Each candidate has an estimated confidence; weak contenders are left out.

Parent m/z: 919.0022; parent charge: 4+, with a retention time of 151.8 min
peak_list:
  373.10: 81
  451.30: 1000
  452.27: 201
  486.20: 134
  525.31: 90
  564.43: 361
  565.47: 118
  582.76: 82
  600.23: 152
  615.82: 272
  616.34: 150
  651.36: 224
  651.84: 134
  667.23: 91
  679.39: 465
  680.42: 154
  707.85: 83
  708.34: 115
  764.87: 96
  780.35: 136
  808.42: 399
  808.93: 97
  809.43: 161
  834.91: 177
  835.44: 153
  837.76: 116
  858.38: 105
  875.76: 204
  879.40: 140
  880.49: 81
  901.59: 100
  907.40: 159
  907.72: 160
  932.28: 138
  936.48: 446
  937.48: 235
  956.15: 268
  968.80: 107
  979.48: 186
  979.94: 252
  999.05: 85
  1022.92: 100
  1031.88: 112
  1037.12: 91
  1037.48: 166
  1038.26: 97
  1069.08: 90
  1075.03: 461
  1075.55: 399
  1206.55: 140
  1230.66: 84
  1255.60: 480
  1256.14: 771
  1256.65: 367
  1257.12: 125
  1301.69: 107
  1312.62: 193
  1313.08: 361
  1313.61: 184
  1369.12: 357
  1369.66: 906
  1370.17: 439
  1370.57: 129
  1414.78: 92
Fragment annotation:
y1+ +K[+304.2071]: 451.30
y2+ +L: 564.43
y3+ +D: 679.39
y4+ +E: 808.42
y5+ +A: 879.40
y6+ +G: 936.48
y7++ +I: 525.31
y13++: 858.38
b8+: 1230.66
b9+ +A: 1301.69
b10+ +L: 1414.78
b16++: 979.48
b21++: 1256.14
b22++ +N: 1313.08
b23++ +I: 1369.66
b17-H2O++: 999.05
y1+ M+1: 452.27
y2+ M+1: 565.47
y3+ M+1: 680.42
y5+ M+1: 880.49
y6+ M+1: 937.48
Peptide: [+304.2071]-TIQENLNLALNSASAIGC[+57.0215]HVVNIGAEDLK[+304.2071] (90%)
PTMs: a TMTpro tag on the N-terminus, carbamidomethylation on C18 and a TMTpro tag on K29 | Mass error: -0.1 ppm | Intensity explained: 45% | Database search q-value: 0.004 | Taxon: Homo sapiens | Precursor neutral mass: 3671.980 Da | Termini: one end was not made by the enzyme

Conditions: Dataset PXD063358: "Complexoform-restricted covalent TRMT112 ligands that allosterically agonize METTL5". Sample species: Homo sapiens. The sample: strain: Ramos; material: cells; extract: streptavidin enrichment of probe-labelled proteins (protein-directed ABPP); method: TMT multiplex, MS3, Orbitrap; multiplexed conditions: DMSO or competitors FWG-1A, FWG-1B, FWG-2A, FWG-2B (50 µM, 3 h) followed by alkyne probes FWG-3A, FWG-3B, FWG-4A, FWG-4B (10 µM, 1 h); fraction: 09. Proteins were cut into peptides with trypsin. Frag. method: CID. Fragment m/z values are accurate only to about 0.5.